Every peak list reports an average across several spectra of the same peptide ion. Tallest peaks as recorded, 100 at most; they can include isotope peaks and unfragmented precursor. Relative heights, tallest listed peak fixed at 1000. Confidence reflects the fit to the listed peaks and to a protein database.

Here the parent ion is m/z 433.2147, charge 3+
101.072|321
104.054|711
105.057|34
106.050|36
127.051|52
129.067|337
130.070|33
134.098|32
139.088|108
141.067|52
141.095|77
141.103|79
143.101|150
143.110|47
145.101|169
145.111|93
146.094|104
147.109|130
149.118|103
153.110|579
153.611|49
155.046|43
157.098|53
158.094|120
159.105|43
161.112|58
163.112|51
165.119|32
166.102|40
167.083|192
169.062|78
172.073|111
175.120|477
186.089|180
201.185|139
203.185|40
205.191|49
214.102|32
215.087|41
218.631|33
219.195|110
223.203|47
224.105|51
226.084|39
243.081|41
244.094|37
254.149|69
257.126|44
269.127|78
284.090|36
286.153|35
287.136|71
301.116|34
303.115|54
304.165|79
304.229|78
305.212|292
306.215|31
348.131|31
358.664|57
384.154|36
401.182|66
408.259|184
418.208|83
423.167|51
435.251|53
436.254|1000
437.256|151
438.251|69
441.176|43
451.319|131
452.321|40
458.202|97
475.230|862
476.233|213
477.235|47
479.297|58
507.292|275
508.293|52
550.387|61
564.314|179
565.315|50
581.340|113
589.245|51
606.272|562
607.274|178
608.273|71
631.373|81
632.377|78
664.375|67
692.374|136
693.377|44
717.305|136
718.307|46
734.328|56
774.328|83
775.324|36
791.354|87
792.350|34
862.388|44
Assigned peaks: 101.072 immonium Q, 104.054 immonium M, 105.057 immonium M iso1, 129.067 internal-AG, 130.070 internal-AG iso1, 158.094 y1-NH3+, 172.073 internal-GN, 175.120 y1+, 186.089 internal-GQ, 226.084 internal-NE-H2O, 244.094 internal-NE, 257.126 internal-AGQ, 286.153 y2-H2O+, 287.136 y2-NH3+, 301.116 internal-GNE, 303.115 internal-MGN, 304.165 y2+, 305.212 cleaved tag, 306.215 cleaved tag iso1, 358.664 y6-H2O++, 401.182 y3-NH3+, 408.259 a1+, 418.208 y3+, 436.254 b1+, 437.256 b1+ iso1, 458.202 y4-NH3+, 475.230 y4+, 476.233 y4+ iso1, 477.235 y4+ iso2, 479.297 a2+, 507.292 b2+, 508.293 b2+ iso1, 564.314 b3+, 565.315 b3+ iso1, 589.245 y5-NH3+, 606.272 y5+, 607.274 y5+ iso1, 608.273 y5+ iso2, 664.375 a4+, 692.374 b4+, 693.377 b4+ iso1, 717.305 y6-NH3+, 718.307 y6-NH3+ iso1, 734.328 y6+, 774.328 y7-NH3+, 775.324 y7-NH3+ iso1, 791.354 y7+, 792.350 y7+ iso1, 862.388 y8+
Matches: {"[iTRAQ8plex]-MAGQMGNER": "secure"}
Mods: an iTRAQ 8-plex tag on the N-terminus; Bonds covered: 8 of 8; Source protein: Large ribosomal subunit protein uL3 (rplC, P60438); Protein positions: 161-169; Species: Escherichia coli

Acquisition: The material is from Escherichia coli. The data were collected using HCD fragmentation.